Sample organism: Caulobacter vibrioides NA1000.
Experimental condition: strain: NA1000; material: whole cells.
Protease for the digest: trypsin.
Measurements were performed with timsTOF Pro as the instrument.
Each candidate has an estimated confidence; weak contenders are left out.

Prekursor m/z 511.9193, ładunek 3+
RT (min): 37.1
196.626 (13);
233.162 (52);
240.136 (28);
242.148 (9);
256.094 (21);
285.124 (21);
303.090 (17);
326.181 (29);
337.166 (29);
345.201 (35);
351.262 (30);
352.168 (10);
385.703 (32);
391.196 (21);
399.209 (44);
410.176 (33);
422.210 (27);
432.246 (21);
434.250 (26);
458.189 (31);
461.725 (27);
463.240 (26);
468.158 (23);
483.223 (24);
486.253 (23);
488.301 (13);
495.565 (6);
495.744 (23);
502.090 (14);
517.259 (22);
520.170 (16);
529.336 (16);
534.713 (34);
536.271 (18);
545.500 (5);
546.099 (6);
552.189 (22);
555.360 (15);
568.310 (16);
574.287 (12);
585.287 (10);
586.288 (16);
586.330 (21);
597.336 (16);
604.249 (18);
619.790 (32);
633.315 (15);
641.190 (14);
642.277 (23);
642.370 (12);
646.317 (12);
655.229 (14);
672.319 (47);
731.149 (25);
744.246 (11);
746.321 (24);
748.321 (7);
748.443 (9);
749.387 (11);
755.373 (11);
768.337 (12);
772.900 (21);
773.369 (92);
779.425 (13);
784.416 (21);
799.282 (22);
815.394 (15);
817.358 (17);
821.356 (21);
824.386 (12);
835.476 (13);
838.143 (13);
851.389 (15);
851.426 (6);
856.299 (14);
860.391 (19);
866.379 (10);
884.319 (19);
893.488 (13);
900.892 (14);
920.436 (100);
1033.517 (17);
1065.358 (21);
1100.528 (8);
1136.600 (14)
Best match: DQGVTLFTSWHSR
Probability correct: 0.99
Elemental formula: C68H100N20O21
Error: -0.7 ppm
Source protein: D-galactose 1-dehydrogenase (CCNA_01018, A0A0H3C753)
Protein positions: 107-119
Order not shown by the fragments: D1-T5, H11-R13
Fragment assignments: y3 (399.209), b5-H2O (483.223), y8++ (517.259), y4 (585.287), y5 (672.319), y6 (773.369), y7 (920.436), y8 (1033.517)